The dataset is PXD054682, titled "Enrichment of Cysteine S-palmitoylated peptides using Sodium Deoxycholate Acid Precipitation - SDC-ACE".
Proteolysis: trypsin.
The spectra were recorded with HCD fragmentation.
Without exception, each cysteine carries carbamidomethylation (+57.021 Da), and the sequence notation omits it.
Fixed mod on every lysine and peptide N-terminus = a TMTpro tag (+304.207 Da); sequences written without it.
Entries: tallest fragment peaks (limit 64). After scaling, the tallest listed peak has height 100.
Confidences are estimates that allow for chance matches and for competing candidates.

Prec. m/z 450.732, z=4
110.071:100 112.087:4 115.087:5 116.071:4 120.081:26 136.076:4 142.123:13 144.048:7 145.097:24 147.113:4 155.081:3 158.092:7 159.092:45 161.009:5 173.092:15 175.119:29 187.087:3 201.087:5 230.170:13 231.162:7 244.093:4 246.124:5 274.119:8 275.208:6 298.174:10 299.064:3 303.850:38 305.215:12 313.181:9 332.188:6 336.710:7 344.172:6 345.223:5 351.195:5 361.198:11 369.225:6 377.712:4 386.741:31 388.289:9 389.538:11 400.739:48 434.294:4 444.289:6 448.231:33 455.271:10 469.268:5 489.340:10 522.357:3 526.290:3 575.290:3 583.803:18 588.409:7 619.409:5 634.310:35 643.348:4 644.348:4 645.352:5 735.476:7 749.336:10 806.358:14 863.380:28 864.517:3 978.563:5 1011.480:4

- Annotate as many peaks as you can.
  175.119: y1 +R
361.198: y2 +W
448.231: y3 +S
634.310: y4 +W
749.336: y5 +D
806.358: y6 +G
863.380: y7 +G
231.162: b1 2+ +R
336.710: b4 2+ +PGG
400.739: b5 2+ +Q
469.268: b6 2+ +H
313.181: b6 3+
332.188: b7 3+ +G
526.290: b8 2+ +G
351.195: b8 3+
583.803: b9 2+ +D
389.538: b9 3+
158.092: y1-NH3
344.172: y2-NH3
575.290: b9-NH3 2+
155.081: internal-PG
246.124: internal-WS-CO
274.119: internal-WS
110.071: imm H
112.087: imm R-NH3
159.092: imm W
305.215: intact tag

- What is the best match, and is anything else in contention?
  {"RPGGQHGGDWSWR": "confident"}

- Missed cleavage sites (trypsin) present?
  It has none.

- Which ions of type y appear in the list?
  y1, y2, y3, y4, y5, y6 and y7.